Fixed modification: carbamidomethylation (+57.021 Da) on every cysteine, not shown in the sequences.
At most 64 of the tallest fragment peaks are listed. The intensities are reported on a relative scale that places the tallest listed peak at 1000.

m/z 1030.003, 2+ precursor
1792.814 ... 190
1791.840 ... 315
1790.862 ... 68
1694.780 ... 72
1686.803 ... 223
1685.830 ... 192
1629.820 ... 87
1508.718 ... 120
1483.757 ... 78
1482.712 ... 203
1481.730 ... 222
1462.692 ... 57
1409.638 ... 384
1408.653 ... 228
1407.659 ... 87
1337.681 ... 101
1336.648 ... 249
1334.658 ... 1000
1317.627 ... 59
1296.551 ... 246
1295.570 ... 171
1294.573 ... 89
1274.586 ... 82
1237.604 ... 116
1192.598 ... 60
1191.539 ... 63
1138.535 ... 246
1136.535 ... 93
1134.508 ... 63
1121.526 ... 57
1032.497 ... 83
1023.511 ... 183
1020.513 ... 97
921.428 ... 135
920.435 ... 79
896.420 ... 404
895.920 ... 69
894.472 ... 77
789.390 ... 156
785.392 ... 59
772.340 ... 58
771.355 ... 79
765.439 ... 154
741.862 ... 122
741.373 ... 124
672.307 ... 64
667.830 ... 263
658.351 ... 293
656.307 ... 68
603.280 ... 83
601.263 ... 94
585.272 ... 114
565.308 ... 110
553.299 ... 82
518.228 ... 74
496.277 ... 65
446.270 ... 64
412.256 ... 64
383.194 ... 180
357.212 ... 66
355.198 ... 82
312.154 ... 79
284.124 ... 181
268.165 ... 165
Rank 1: GLVPDAVLCDVMMPDLTGR
Match confidence: probable, 85%
Modifications: only the fixed ones; Molecular formula: C87H147N23O28S3; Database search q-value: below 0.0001; Organism: Myxococcus xanthus
Fragment ions:
1792.814 ... 190 unknown
1791.840 ... 315 unknown
1790.862 ... 68 unknown
1694.780 ... 72 unknown
1686.803 ... 223 unknown
1685.830 ... 192 unknown
1629.820 ... 87 unknown
1508.718 ... 120 unknown
1483.757 ... 78 unknown
1482.712 ... 203 unknown
1481.730 ... 222 unknown
1462.692 ... 57 unknown
1409.638 ... 384 unknown
1408.653 ... 228 unknown
1407.659 ... 87 y12
1337.681 ... 101 unknown
1336.648 ... 249 unknown
1334.658 ... 1000 unknown
1317.627 ... 59 unknown
1296.551 ... 246 unknown
1295.570 ... 171 unknown
1294.573 ... 89 y11
1274.586 ... 82 unknown
1237.604 ... 116 unknown
1192.598 ... 60 unknown
1191.539 ... 63 unknown
1138.535 ... 246 unknown
1136.535 ... 93 unknown
1134.508 ... 63 y10
1121.526 ... 57 unknown
1032.497 ... 83 unknown
1023.511 ... 183 unknown
1020.513 ... 97 unknown
921.428 ... 135 unknown
920.435 ... 79 y8
896.420 ... 404 unknown
895.920 ... 69 unknown
894.472 ... 77 unknown
789.390 ... 156 y7
785.392 ... 59 unknown
772.340 ... 58 unknown
771.355 ... 79 unknown
765.439 ... 154 b8
741.862 ... 122 unknown
741.373 ... 124 unknown
672.307 ... 64 unknown
667.830 ... 263 unknown
658.351 ... 293 y6
656.307 ... 68 unknown
603.280 ... 83 unknown
601.263 ... 94 unknown
585.272 ... 114 unknown
565.308 ... 110 unknown
553.299 ... 82 b6
518.228 ... 74 unknown
496.277 ... 65 unknown
446.270 ... 64 y4
412.256 ... 64 unknown
383.194 ... 180 unknown
357.212 ... 66 unknown
355.198 ... 82 unknown
312.154 ... 79 unknown
284.124 ... 181 unknown
268.165 ... 165 unknown
Another precursor seems to contribute: ATIANMAPEYGATIGFFPVDEESLNYLR/3 at m/z 1030.50, with 357.212 = b4, 565.308 = y4, 894.472 = y7, 1023.511 = y8, 1138.535 = y9, 1237.604 = y10, 1334.658 = y11, 1481.730 = y12

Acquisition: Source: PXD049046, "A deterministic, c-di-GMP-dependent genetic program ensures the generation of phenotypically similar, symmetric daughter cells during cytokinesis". Taxon: Myxococcus xanthus. Cells with biotin 100 µM and cephalexin 35 µg/ml for 4 h; RIPA lysis, streptavidin bead enrichment, on-bead trypsin digest, C18 desalting; nanoLC C18 40 min gradient, Orbitrap Exploris 480, data-dependent acquisition. The sample: material: cells; treatment: biotin 100 µM and cephalexin 35 µg/ml; time: 4 h; medium: 1% CTT liquid medium; extract: streptavidin enrichment of biotinylated proteins, on-bead tryptic digest. Digestion enzyme: trypsin. Instrument: Orbitrap Exploris 480, HCD.